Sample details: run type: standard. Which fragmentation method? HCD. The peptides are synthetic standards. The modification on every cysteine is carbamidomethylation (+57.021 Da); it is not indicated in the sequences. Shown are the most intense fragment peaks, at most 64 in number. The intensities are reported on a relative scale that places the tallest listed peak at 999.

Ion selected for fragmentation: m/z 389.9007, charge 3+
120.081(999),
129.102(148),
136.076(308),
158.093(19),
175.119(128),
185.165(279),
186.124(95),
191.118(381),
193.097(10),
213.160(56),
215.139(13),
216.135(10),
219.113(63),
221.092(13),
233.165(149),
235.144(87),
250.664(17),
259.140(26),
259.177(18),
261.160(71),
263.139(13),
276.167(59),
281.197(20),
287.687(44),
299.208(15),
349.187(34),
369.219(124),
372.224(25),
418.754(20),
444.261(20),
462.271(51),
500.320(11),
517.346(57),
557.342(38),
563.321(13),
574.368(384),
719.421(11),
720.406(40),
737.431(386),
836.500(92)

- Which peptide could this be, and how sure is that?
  {"AFLVYGKLTR": 0.99}

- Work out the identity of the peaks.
  imm F = 120.081, imm Y = 136.076, y1-NH3 = 158.093, y1 = 175.119, int LV-CO = 185.165, y3-H2O²⁺ = 186.124, a2 = 191.118, int YG-CO = 193.097, int LV = 213.160, int LT = 215.139, b2 = 219.113, int YG = 221.092, int FL-CO = 233.165, int VY-CO = 235.144, y4-NH3²⁺ = 250.664, y2-NH3 = 259.140, y4²⁺ = 259.177, int FL = 261.160, int VY = 263.139, y2 = 276.167, y5²⁺ = 287.687, int GKL = 299.208, int YGK = 349.187, y6²⁺ = 369.219, y3-NH3 = 372.224, y7²⁺ = 418.754, int YGKL = 462.271, y4-NH3 = 500.320, y4 = 517.346, y5-NH3 = 557.342, y5 = 574.368, y6-H2O = 719.421, y6-NH3 = 720.406, y6 = 737.431, y7 = 836.500